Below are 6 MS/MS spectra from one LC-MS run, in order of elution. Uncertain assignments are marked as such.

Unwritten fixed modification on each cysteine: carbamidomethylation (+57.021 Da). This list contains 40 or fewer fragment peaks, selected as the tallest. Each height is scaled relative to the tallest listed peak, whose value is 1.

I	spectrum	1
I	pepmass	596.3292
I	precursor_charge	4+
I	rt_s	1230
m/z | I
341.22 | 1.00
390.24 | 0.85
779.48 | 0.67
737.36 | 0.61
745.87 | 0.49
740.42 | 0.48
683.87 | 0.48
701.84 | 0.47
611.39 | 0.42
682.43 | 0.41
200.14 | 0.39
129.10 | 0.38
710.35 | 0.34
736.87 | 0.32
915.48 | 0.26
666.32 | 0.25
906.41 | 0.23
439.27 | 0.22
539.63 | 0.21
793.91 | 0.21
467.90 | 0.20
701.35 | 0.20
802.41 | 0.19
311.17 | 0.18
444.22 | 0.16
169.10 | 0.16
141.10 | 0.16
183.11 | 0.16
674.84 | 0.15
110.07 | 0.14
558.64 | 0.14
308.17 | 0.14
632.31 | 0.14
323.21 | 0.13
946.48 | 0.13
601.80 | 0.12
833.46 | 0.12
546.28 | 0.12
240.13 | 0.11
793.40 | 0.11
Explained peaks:
341.22: y3
611.39: y6
682.43: y7
779.48: y8
390.24: y8++
546.28: b11++
674.84: b13++
710.35: b14++
745.87: b15++
802.41: b16++
129.10: y1-H2O
323.21: y3-H2O
601.80: b12-NH3++
666.32: b13-NH3++
701.35: b14-H2O++
701.84: b14-NH3++
736.87: b15-H2O++
737.36: b15-NH3++
793.40: b16-H2O++
793.91: b16-NH3++
200.14: a2
141.10: internal-PA-CO
169.10: internal-PA
240.13: internal-PAA
311.17: internal-PAAA
439.27: internal-PAAAK
110.07: H immonium
Matches:
* QVASAKPASNHQEAALPAAAKPPK [90%]
Molecular formula: C104H172N32O32 | Mass error: +2.6 ppm | Species: Toxoplasma gondii | Order not fixed by the main ion series: Q1-H11, Q12-E13, A19-K21, P22-K24

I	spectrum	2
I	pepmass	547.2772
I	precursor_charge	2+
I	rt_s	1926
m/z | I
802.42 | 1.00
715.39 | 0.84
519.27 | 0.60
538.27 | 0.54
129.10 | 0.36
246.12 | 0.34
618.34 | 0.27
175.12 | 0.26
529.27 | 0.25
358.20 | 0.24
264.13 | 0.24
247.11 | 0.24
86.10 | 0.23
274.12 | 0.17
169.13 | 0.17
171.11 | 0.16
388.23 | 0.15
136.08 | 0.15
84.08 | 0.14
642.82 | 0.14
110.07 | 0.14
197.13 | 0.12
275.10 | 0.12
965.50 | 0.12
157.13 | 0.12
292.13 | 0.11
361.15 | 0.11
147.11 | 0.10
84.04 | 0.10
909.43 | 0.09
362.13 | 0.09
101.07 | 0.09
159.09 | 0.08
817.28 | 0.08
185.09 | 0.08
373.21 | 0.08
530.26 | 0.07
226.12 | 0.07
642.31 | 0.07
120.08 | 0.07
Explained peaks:
175.12: y1
388.23: y3
519.27: y4
618.34: y5
715.39: y6
358.20: y6++
802.42: y7
965.50: y8
292.13: b2
274.12: b2-H2O
275.10: b2-NH3
361.15: b3-H2O
362.13: b3-NH3
101.07: a1
264.13: a2
538.27: parent-H2O++
169.13: internal-PV-CO
185.09: internal-SP
197.13: internal-PV
84.04: Q-NH3 immonium
136.08: Y immonium
Matches:
* QYSPVMVNR [99%]
Molecular formula: C47H76N14O14S | Mass error: +1.1 ppm | Species: Toxoplasma gondii | Order not fixed by the main ion series: V7-N8

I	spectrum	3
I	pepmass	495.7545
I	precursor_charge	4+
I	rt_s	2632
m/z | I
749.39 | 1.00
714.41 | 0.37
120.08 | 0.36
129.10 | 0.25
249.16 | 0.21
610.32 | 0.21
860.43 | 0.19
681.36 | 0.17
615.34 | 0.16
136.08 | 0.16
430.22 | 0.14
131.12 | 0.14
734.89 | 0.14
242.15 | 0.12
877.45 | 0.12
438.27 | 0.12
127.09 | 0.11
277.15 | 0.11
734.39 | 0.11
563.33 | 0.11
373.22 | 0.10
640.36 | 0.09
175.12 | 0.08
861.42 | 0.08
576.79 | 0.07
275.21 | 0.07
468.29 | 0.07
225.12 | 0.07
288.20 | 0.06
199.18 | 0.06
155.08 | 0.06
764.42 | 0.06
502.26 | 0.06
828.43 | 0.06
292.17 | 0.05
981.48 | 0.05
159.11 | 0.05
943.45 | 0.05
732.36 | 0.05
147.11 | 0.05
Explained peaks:
147.11: y1
275.21: y2
438.27: y3
277.15: y4++
610.32: y5
681.36: y6
828.43: y7
734.39: y13++
155.08: b2
576.79: b11++
129.10: y1-H2O
127.09: a2
640.36: internal-PARPFA
120.08: F immonium
136.08: Y immonium
734.89: y13++ isotope
Matches:
* GPQETPARPFAFAGDYKK [99%]
Molecular formula: C91H134N24O26 | Mass error: -0.6 ppm | Species: Toxoplasma gondii | Order not fixed by the main ion series: G1-P2, Q3-T5, P6-A11

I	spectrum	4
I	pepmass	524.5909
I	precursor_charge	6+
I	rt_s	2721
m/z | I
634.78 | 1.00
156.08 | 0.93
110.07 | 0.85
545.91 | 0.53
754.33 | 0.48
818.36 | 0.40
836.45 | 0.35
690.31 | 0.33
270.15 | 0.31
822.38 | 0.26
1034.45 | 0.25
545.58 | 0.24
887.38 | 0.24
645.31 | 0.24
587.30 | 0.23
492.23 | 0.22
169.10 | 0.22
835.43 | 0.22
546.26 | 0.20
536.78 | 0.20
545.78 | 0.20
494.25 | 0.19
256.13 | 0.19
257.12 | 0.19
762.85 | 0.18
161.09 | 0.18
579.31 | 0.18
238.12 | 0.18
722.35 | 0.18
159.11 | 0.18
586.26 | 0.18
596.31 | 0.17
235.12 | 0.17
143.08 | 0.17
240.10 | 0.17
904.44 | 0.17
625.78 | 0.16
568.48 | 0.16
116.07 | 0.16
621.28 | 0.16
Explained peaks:
156.08: y1
492.23: y5
621.28: y6
887.38: y8
1034.45: y9
586.26: y10++
634.78: y11++
762.85: y13++
645.31: y17+++
625.78: y11-H2O++
690.31: y12-NH3++
754.33: y13-NH3++
818.36: y14-NH3++
169.10: b2-H2O
270.15: b3-H2O
596.31: b12-H2O++
159.11: a2
143.08: internal-AA
235.12: internal-PH
238.12: internal-TPG-H2O
256.13: internal-TPG
257.12: internal-QQ
110.07: H immonium
Matches:
* VSTPGTLEVHTSPALQQQPHFHEEAAGHH [90%]
Molecular formula: C137H204N42O44 | Mass error: +0.0 ppm | Species: Toxoplasma gondii | Order not fixed by the main ion series: V1-S12, P13-Q16, H22-E23, A25-H28

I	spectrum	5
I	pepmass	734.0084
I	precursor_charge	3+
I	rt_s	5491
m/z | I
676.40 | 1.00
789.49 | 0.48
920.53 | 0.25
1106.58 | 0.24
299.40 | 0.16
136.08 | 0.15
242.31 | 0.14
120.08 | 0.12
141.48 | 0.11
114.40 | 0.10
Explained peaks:
676.40: y6
789.49: y7
920.53: y8
1106.58: y10
Matches:
* MSAMDNASTNAGEMISSLTLR [60%]
* another sequence or form [40%]

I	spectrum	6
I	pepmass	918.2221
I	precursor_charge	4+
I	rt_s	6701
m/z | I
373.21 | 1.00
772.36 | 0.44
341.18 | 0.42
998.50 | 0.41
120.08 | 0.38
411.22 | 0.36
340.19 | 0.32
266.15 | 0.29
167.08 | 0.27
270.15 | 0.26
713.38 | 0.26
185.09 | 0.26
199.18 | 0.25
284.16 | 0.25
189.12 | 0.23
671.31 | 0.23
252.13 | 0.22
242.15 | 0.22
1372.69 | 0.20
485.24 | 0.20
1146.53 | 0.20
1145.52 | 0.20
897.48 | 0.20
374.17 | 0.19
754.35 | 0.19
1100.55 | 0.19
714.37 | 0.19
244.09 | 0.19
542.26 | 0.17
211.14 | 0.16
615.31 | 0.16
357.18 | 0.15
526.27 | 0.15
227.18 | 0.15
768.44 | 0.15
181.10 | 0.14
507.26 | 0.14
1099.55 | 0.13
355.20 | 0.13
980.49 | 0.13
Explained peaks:
189.12: y2
373.21: y4
713.38: y8
227.18: b2
768.44: b7
897.48: b8
355.20: y4-H2O
199.18: a2
252.13: internal-PTA-H2O
266.15: internal-PSV-H2O
270.15: internal-PTA
284.16: internal-PSV
340.19: internal-PLE
341.18: internal-PTAA
357.18: internal-NEI
374.17: internal-PEF
411.22: internal-PLEA
485.24: internal-LQNE
542.26: internal-PLEAM
615.31: internal-PEFLQ
671.31: internal-PLEAME
120.08: F immonium
Matches:
* LLPLEAMETPEFLQLQNEISSSLSTGQPTAAPSVA [60%]
* another sequence or form [40%]

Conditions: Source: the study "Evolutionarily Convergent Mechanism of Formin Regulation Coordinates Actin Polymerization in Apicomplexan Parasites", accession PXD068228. Sample species: Toxoplasma gondii ME49. The study asks how formin 1 (FRM1) in Toxoplasma gondii is positioned at the parasite apex and regulated during the switch from intracellular replication to motility. Proteins bound to beads, likely co-purifying with FRM1, were identified by mass spectrometry; this revealed a complex with a protein methyltransferase. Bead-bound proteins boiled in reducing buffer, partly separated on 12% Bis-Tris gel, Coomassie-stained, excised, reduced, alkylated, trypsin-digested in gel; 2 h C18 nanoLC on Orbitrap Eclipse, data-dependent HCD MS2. Experimental condition: strain: ME49; extract: in-gel tryptic digest. The digestion used trypsin. MS instrument: Orbitrap Eclipse.